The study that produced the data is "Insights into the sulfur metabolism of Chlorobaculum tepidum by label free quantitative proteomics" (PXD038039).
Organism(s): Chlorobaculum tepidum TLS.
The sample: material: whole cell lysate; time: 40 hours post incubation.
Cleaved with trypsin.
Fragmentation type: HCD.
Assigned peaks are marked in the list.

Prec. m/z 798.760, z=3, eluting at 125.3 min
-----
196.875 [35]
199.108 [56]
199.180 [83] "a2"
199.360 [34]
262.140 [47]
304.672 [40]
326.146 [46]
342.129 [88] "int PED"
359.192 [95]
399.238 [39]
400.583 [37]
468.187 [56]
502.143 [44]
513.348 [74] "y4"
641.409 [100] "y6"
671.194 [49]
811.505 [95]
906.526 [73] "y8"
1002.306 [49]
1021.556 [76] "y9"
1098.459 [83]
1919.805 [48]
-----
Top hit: ILPEDTVTYEVLDQHGAPLKR, about even, 60%; anything else, about even, 40%